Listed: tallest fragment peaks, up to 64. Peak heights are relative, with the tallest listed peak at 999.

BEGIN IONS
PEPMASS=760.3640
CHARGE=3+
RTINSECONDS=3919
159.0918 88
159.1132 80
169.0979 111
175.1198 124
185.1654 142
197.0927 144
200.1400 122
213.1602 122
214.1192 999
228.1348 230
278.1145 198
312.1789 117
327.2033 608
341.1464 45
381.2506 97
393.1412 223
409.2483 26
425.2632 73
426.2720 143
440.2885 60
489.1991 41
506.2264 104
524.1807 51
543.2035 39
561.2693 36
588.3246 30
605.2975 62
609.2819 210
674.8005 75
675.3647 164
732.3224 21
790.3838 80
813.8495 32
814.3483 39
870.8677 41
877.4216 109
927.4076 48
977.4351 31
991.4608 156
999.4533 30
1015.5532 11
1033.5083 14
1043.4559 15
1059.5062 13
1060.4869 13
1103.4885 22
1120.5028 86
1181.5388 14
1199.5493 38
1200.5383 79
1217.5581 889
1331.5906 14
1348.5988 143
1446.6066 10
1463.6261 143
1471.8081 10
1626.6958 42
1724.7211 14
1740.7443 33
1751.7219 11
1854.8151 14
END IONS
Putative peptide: VNIVINYDMPENSDSYLHR [0.99]
Elemental formula: C99H151N27O33S
Theoretical neutral mass: 2278.0688 Da
Error: +0.6 ppm
Bond coverage: 17 of 18
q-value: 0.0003
Protein: RNA helicase (PF3D7_0209800, Q9TY94)
Residues: 387-405
Interpreted peaks:
mz,ion
175.1198,y1
312.1789,y2
425.2632,y3
588.3246,y4
675.3647,y5
790.3838,y6
877.4216,y7
991.4608,y8
1120.5028,y9
1217.5581,y10
609.2819,y10++
1348.5988,y11
674.8005,y11++
1463.6261,y12
732.3224,y12++
1626.6958,y13
813.8495,y13++
1740.7443,y14
870.8677,y14++
927.4076,y15++
214.1192,b2
327.2033,b3
426.2720,b4
1854.8151,b16
1103.4885,y9-NH3
1199.5493,y10-H2O
1200.5383,y10-NH3
1446.6066,y12-NH3
197.0927,b2-NH3
409.2483,b4-NH3
185.1654,internal IV-CO
200.1400,internal NI-CO
213.1602,internal IV
228.1348,internal NI
278.1145,internal NY
341.1464,internal PEN
393.1412,internal NYD
440.2885,internal NIVI
506.2264,internal INYD
524.1807,internal NYDM
543.2035,internal PENSD
814.3483,y13++ iso1

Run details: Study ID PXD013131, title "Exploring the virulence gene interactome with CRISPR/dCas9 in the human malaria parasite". The sample was sourced from Plasmodium falciparum 3D7. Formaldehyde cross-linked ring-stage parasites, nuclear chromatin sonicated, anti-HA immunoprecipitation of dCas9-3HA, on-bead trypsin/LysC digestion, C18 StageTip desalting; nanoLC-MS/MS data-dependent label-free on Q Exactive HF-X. Conditions of this sample: strain: 3D7. The protein sample was treated with trypsin for digestion. The fragmentation method was HCD, and the measurements were made on Q Exactive HF-X.